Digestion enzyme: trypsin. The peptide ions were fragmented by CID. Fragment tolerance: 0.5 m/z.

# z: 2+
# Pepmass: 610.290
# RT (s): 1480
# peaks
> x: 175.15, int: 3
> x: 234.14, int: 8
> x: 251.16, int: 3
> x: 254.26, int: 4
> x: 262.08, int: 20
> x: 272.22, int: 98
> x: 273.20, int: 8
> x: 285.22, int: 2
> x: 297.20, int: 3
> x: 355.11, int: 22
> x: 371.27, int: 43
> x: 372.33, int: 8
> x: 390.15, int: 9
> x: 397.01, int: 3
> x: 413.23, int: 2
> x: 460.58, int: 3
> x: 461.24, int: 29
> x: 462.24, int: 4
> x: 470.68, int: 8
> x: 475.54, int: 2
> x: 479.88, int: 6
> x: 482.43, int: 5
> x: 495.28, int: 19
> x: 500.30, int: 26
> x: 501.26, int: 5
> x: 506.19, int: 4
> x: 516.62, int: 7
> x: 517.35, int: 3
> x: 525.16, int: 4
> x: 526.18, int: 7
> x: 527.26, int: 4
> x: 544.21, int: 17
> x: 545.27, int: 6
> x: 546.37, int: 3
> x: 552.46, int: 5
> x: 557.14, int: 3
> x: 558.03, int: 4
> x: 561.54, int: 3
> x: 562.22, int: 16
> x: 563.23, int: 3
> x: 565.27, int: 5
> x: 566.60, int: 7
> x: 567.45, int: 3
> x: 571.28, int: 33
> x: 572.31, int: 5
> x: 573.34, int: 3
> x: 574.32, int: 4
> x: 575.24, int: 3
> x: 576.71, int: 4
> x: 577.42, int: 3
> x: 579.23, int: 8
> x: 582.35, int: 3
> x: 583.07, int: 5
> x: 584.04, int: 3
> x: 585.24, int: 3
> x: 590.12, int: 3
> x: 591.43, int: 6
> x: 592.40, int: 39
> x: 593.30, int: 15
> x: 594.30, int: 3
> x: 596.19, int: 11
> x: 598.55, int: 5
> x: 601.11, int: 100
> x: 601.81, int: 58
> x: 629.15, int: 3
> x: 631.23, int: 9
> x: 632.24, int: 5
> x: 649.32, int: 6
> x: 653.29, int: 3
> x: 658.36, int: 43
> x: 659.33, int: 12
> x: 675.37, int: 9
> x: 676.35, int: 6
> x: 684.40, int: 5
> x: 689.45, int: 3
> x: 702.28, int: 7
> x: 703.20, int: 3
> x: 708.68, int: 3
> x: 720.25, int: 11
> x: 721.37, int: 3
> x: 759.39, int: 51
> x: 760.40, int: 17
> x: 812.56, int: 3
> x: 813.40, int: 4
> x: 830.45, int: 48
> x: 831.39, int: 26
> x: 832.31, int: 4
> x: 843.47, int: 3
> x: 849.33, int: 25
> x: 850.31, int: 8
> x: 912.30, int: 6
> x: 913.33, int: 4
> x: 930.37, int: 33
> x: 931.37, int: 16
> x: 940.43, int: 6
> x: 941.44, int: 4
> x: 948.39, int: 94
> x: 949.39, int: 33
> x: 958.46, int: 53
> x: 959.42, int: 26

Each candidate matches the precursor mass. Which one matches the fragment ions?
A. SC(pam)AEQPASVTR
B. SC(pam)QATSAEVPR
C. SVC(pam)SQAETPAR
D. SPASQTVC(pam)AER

SC(pam)QATSAEVPR, labeled B. The counts of b and y ions that match are 7 for A, 19 for B, 5 for C and 4 for D.

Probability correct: 0.90
Peak annotations: 175.15 = y1, 234.14 = a2, 262.08 = b2, 272.22 = y2, 371.27 = y3, 372.33 = y3 iso1, 390.15 = b3, 461.24 = b4, 462.24 = b4 iso1, 500.30 = y4, 501.26 = y4 iso1, 544.21 = b5-H2O, 562.22 = b5, 563.23 = b5 iso1, 571.28 = y5, 572.31 = y5 iso1, 601.11 = p-H2O(2+), 631.23 = b6-H2O, 649.32 = b6, 658.36 = y6, 659.33 = y6 iso1, 702.28 = b7-H2O, 720.25 = b7, 721.37 = b7 iso1, 759.39 = y7, 760.40 = y7 iso1, 813.40 = y8-NH3, 830.45 = y8, 831.39 = y8 iso1, 849.33 = b8, 850.31 = b8 iso1, 930.37 = b9-H2O, 940.43 = y9-H2O, 948.39 = b9, 949.39 = b9 iso1, 958.46 = y9, 959.42 = y9 iso1